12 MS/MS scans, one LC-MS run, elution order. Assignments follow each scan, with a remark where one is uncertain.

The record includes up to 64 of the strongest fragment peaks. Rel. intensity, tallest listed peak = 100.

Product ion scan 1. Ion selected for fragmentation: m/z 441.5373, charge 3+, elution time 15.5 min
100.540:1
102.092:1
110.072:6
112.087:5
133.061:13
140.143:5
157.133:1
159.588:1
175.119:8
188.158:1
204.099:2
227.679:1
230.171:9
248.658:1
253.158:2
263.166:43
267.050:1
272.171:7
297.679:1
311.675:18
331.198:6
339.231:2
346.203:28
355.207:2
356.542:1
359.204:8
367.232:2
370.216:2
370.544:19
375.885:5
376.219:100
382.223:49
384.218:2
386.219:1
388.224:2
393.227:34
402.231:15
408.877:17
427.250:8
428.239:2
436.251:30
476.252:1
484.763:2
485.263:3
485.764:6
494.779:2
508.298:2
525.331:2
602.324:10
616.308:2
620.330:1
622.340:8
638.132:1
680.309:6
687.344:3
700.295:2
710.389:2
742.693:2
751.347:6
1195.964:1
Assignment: (+229.16)-HS(+79.97)PS(+79.97)PRPR, very strong
Peaks accounted for:
* 175.119 = y1
* 272.171 = y2
* 525.331 = y4
* 263.166 = y4 2+
* 367.232 = b1
* 508.298 = y4-NH3
* 297.679 = y5-H3PO4 2+
* 346.203 = y6-H3PO4 2+
* 436.251 = b2-H3PO4
* 700.295 = b4-H3PO4
* 339.231 = a1
* 408.877 = precursor-H3PO4 3+
* 110.072 = H immonium
* 112.087 = R-NH3 immonium
* 230.171 = tag ion

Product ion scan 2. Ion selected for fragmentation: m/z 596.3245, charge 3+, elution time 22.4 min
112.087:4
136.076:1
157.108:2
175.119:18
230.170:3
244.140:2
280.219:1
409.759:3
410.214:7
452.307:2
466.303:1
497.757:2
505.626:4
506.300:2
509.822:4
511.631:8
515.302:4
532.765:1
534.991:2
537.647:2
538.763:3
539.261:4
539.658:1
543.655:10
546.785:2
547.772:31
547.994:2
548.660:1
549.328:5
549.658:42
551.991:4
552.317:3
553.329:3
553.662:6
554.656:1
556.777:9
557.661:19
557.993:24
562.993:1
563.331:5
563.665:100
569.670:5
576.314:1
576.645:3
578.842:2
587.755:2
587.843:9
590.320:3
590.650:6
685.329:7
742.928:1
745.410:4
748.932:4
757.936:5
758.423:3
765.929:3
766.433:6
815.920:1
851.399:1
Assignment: (+229.16)-K(+229.16)SGSISSS(+79.97)PSRR, strong; (+229.16)-K(+229.16)SGSISS(+79.97)SPSRR, very weak
Localization is not certain.
Peaks accounted for (first sequence):
* 175.119 = y1
* 515.302 = y4
* 409.759 = b4 2+
* 466.303 = b5 2+
* 509.822 = b6 2+
* 553.329 = b7 2+
* 157.108 = y1-H2O
* 587.843 = b8-H3PO4 2+
* 757.936 = b11-H3PO4 2+
* 563.665 = precursor-H3PO4 3+
* 590.320 = precursor-H2O 3+
* 590.650 = precursor-NH3 3+
* 112.087 = R-NH3 immonium
* 230.170 = tag ion

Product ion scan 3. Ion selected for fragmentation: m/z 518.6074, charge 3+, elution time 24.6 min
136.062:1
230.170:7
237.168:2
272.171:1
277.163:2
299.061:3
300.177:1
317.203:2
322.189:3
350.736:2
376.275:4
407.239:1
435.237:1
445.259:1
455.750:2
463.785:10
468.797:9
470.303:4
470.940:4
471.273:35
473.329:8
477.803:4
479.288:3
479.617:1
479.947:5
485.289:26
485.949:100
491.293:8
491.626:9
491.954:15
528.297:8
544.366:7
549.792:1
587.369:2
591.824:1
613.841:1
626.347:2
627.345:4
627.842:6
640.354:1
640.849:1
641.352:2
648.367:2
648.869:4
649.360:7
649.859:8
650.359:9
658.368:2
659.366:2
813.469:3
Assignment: (+229.16)-STS(+79.97)RPENPK(+229.16), moderate; (+229.16)-ST(+79.97)SRPENPK(+229.16), very weak
Localization is not certain.
Peaks accounted for (first sequence):
* 376.275 = y1
* 473.329 = y2
* 237.168 = y2 2+
* 587.369 = y3
* 813.469 = y5
* 407.239 = y5 2+
* 485.289 = y6 2+
* 317.203 = b1
* 322.189 = b4-H3PO4 2+
* 435.237 = b6-H3PO4 2+
* 485.949 = precursor-H3PO4 3+
* 230.170 = tag ion

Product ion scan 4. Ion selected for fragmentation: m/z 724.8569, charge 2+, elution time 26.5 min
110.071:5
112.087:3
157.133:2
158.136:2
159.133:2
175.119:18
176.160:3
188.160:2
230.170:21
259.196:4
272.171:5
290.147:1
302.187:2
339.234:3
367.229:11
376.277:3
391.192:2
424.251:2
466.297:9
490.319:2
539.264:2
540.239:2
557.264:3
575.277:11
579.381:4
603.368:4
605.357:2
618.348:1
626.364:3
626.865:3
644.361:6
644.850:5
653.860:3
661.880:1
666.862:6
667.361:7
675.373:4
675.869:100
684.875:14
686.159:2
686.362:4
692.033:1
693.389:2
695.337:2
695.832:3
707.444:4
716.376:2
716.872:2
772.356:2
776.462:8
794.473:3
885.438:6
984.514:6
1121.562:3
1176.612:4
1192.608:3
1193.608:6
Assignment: (+229.16)-HVIQS(+79.97)PSTDR, strong; (+229.16)-HVIQSPS(+79.97)TDR, very weak
Localization is not certain.
Peaks accounted for (first sequence):
* 175.119 = y1
* 290.147 = y2
* 391.192 = y3
* 575.277 = y5
* 367.229 = b1
* 466.297 = b2
* 579.381 = b3
* 707.444 = b4
* 557.264 = y5-H2O
* 772.356 = y7-H3PO4
* 885.438 = y8-H3PO4
* 984.514 = y9-H3PO4
* 776.462 = b5-H3PO4
* 1176.612 = b9-H3PO4
* 339.234 = a1
* 675.869 = precursor-H3PO4 2+
* 110.071 = H immonium
* 112.087 = R-NH3 immonium
* 230.170 = tag ion

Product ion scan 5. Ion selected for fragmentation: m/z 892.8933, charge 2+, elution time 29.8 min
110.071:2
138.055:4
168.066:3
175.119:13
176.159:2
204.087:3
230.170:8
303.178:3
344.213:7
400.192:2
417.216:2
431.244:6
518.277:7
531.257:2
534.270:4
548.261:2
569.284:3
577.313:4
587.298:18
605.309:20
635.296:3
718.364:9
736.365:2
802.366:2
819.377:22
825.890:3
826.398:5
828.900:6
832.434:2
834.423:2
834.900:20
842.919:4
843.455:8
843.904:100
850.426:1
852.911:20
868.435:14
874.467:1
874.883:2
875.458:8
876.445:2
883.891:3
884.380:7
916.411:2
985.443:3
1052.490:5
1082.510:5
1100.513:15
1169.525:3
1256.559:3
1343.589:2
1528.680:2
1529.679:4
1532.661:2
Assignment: (+229.16)-NSSSPPS(+79.97)PSSMNQR, strong; (+229.16)-NSSS(+79.97)PPSPSSMNQR, very weak
Localization is not certain.
Peaks accounted for (first sequence):
* 175.119 = y1
* 303.178 = y2
* 417.216 = y3
* 548.261 = y4
* 635.296 = y5
* 819.377 = y7
* 344.213 = b1
* 431.244 = b2
* 518.277 = b3
* 605.309 = b4
* 400.192 = y3-NH3
* 985.443 = y9-H3PO4
* 1082.510 = y10-H3PO4
* 1256.559 = y12-H3PO4
* 1343.589 = y13-H3PO4
* 587.298 = b4-H2O
* 868.435 = b7-H3PO4
* 577.313 = a4
* 843.904 = precursor-H3PO4 2+
* 883.891 = precursor-H2O 2+
* 884.380 = precursor-NH3 2+
* 230.170 = tag ion

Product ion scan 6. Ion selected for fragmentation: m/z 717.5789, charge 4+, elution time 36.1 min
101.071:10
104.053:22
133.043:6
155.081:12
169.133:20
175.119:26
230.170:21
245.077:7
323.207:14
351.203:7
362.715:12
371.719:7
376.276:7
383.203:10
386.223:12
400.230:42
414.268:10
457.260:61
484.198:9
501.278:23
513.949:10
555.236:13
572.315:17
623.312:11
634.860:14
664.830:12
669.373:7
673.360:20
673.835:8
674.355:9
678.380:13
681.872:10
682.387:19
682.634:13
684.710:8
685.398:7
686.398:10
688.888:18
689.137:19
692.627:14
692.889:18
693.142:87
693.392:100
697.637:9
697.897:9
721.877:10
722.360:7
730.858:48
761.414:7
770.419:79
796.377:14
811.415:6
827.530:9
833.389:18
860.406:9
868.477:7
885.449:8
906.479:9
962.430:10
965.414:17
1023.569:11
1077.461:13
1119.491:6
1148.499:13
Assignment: (+229.16)-SGT(+79.97)PPRPGSVTNMQADEC(+57.02)TATPQR, weak; (+229.16)-S(+79.97)GTPPRPGSVTNMQADEC(+57.02)TATPQR, weak
Localization is not certain.
Peaks accounted for (first sequence):
* 175.119 = y1
* 400.230 = y3
* 501.278 = y4
* 572.315 = y5
* 673.360 = y6
* 833.389 = y7
* 962.430 = y8
* 1077.461 = y9
* 1148.499 = y10
* 555.236 = b3
* 623.312 = b10 2+
* 673.835 = b11 2+
* 730.858 = b12 2+
* 796.377 = b13 2+
* 860.406 = b14 2+
* 383.203 = y3-NH3
* 457.260 = b3-H3PO4
* 664.830 = b11-H2O 2+
* 681.872 = b12-H3PO4 2+
* 811.415 = b14-H3PO4 2+
* 101.071 = Q immonium
* 104.053 = M immonium
* 133.043 = C(cam) immonium
* 230.170 = tag ion

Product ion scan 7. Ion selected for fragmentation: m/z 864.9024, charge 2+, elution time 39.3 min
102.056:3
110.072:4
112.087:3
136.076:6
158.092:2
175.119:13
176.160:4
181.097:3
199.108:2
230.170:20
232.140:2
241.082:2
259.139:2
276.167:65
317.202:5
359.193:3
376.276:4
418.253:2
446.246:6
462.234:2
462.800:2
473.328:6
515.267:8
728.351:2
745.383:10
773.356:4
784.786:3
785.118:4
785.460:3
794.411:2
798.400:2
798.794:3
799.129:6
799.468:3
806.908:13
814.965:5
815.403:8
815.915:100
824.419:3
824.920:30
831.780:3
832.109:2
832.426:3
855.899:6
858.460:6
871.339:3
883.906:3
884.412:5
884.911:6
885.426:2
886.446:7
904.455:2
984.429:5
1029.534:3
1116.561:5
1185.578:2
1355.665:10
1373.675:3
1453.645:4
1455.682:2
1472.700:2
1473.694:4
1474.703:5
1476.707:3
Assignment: (+229.16)-SES(+79.97)SGNLPSVADTR, strong
Peaks accounted for:
* 175.119 = y1
* 276.167 = y2
* 462.234 = y4
* 745.383 = y7
* 858.460 = y8
* 1029.534 = y10
* 515.267 = y10 2+
* 1116.561 = y11
* 317.202 = b1
* 446.246 = b2
* 871.339 = b6
* 984.429 = b7
* 1453.645 = b12
* 158.092 = y1-NH3
* 259.139 = y2-NH3
* 728.351 = y7-NH3
* 1185.578 = y12-H3PO4
* 773.356 = b6-H3PO4
* 886.446 = b7-H3PO4
* 1355.665 = b12-H3PO4
* 418.253 = a2
* 815.915 = precursor-H3PO4 2+
* 855.899 = precursor-H2O 2+
* 102.056 = E immonium
* 112.087 = R-NH3 immonium
* 230.170 = tag ion

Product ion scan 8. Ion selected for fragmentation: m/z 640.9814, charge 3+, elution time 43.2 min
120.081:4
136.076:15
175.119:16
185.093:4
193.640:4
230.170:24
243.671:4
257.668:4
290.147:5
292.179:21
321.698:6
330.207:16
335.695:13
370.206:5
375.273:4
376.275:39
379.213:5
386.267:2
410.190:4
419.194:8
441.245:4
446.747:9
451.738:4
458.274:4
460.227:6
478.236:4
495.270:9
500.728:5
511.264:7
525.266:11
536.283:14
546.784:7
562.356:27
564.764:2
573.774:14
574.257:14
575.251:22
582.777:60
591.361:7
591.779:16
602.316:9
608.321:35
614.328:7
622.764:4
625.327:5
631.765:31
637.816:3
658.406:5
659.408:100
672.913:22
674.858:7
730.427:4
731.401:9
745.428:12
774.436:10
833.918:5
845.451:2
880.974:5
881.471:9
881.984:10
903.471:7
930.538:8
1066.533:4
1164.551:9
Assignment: (+229.16)-RQS(+79.97)SSYEDPWK(+229.16), strong; (+229.16)-RQSS(+79.97)SYEDPWK(+229.16), very weak
Localization is not certain.
Peaks accounted for (first sequence):
* 376.275 = y1
* 562.356 = y2
* 659.408 = y3
* 330.207 = y3 2+
* 774.436 = y4
* 903.471 = y5
* 1066.533 = y6
* 386.267 = b1
* 193.640 = b1 2+
* 257.668 = b2 2+
* 574.257 = b7 2+
* 631.765 = b8 2+
* 321.698 = y3-NH3 2+
* 292.179 = b3-H3PO4 2+
* 335.695 = b4-H3PO4 2+
* 379.213 = b5-H3PO4 2+
* 419.194 = b5-H2O 2+
* 500.728 = b6-H2O 2+
* 525.266 = b7-H3PO4 2+
* 1164.551 = b8-H3PO4
* 582.777 = b8-H3PO4 2+
* 622.764 = b8-H2O 2+
* 608.321 = precursor-H3PO4 3+
* 136.076 = Y immonium
* 230.170 = tag ion

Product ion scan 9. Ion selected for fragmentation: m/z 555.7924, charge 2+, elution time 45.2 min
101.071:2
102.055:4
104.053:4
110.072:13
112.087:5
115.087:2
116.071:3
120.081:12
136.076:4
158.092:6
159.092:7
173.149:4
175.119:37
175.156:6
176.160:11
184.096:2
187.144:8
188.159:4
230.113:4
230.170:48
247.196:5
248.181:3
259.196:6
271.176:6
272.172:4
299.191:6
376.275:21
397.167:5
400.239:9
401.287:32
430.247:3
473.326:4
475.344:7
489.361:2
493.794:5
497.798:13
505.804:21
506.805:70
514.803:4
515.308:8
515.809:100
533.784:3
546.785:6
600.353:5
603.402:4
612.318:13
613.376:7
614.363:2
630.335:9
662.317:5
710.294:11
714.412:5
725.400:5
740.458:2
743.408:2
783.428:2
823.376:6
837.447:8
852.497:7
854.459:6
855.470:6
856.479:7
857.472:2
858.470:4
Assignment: (+229.16)-S(+79.97)TPDLLR, very strong
Peaks accounted for:
* 175.119 = y1
* 401.287 = y3
* 714.412 = y6
* 397.167 = b1
* 710.294 = b4
* 823.376 = b5
* 158.092 = y1-NH3
* 271.176 = y2-NH3
* 400.239 = b2-H3PO4
* 612.318 = b4-H3PO4
* 725.400 = b5-H3PO4
* 506.805 = precursor-H3PO4 2+
* 546.785 = precursor-H2O 2+
* 112.087 = R-NH3 immonium
* 230.170 = tag ion

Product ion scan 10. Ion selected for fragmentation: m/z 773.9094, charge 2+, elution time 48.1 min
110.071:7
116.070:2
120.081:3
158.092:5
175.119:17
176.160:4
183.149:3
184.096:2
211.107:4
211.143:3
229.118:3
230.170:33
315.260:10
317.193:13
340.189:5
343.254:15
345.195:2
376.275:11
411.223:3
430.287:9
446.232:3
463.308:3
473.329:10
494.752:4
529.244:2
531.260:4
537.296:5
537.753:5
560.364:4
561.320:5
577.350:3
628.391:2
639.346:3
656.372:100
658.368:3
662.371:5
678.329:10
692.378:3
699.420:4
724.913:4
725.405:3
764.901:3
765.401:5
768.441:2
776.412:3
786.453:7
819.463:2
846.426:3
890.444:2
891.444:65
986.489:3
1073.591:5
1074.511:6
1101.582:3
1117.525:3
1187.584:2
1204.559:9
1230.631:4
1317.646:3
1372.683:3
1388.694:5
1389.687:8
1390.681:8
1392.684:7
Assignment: (+229.16)-LSMTNDPLEAAR, very strong
Peaks accounted for:
* 175.119 = y1
* 317.193 = y3
* 446.232 = y4
* 656.372 = y6
* 986.489 = y9
* 1117.525 = y10
* 1204.559 = y11
* 343.254 = b1
* 430.287 = b2
* 561.320 = b3
* 662.371 = b4
* 776.412 = b5
* 891.444 = b6
* 1101.582 = b8
* 1230.631 = b9
* 1372.683 = b11
* 158.092 = y1-NH3
* 639.346 = y6-NH3
* 315.260 = a1
* 1073.591 = a8
* 764.901 = precursor-H2O 2+
* 765.401 = precursor-NH3 2+
* 183.149 = int(PL-CO)
* 211.143 = int(PL)
* 411.223 = int(PLEA)
* 230.170 = tag ion

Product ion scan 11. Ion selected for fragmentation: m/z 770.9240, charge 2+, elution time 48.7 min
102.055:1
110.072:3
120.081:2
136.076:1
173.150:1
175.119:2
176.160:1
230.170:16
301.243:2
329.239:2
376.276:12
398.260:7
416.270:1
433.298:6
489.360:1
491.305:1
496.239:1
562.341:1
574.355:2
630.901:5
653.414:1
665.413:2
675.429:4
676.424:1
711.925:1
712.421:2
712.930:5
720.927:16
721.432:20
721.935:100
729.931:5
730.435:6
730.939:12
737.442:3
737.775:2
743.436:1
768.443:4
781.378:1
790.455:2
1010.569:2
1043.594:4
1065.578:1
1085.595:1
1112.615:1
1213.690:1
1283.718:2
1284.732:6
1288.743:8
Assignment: (+42.01)-AS(+79.97)LK(+229.16)DLEGK(+229.16), very strong
Peaks accounted for:
* 376.276 = y1
* 433.298 = y2
* 562.341 = y3
* 675.429 = y4
* 790.455 = y5
* 574.355 = y6 2+
* 630.901 = y7 2+
* 416.270 = y2-NH3
* 665.413 = y8-H3PO4 2+
* 653.414 = b4-H3PO4
* 768.443 = b5-H3PO4
* 1010.569 = b7-H3PO4
* 721.935 = precursor-H3PO4 2+
* 102.055 = E immonium
* 230.170 = tag ion

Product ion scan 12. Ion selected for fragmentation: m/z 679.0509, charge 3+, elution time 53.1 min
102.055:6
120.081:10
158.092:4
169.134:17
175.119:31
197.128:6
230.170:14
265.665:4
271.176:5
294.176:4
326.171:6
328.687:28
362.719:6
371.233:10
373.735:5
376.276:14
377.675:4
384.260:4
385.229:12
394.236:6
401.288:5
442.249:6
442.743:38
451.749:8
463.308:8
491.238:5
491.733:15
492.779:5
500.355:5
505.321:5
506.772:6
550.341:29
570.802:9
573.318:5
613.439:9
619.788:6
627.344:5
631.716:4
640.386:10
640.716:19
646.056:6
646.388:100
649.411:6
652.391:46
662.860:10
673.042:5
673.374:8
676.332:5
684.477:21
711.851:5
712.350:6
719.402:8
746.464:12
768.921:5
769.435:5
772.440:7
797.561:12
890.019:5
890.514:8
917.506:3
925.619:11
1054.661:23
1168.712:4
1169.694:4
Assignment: (+229.16)-GSRGS(+79.97)LNEQIALVLIR, strong
Peaks accounted for:
* 175.119 = y1
* 401.288 = y3
* 500.355 = y4
* 613.439 = y5
* 684.477 = y6
* 797.561 = y7
* 925.619 = y8
* 463.308 = y8 2+
* 1054.661 = y9
* 1168.712 = y10
* 265.665 = b3 2+
* 294.176 = b4 2+
* 377.675 = b5 2+
* 491.238 = b7 2+
* 619.788 = b9 2+
* 676.332 = b10 2+
* 711.851 = b11 2+
* 158.092 = y1-NH3
* 271.176 = y2-NH3
* 384.260 = y3-NH3
* 328.687 = b5-H3PO4 2+
* 385.229 = b6-H3PO4 2+
* 442.249 = b7-H3PO4 2+
* 506.772 = b8-H3PO4 2+
* 570.802 = b9-H3PO4 2+
* 627.344 = b10-H3PO4 2+
* 662.860 = b11-H3PO4 2+
* 719.402 = b12-H3PO4 2+
* 646.388 = precursor-H3PO4 3+
* 673.042 = precursor-H2O 3+
* 673.374 = precursor-NH3 3+
* 102.055 = E immonium
* 230.170 = tag ion
* 712.350 = b11 2+ M+1

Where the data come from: The sample was prepared from Mus musculus. The study maps protein phosphorylation in mouse liver at day 5 after partial hepatectomy, the termination phase of liver regeneration. It compares this with control liver. Samples were TMT-labelled and pooled, fractionated by high-pH reverse-phase chromatography, and phosphopeptides were enriched before LC-MS/MS. The peptides come from proteins digested with trypsin. Spectra were recorded on Q Exactive Plus using HCD fragmentation.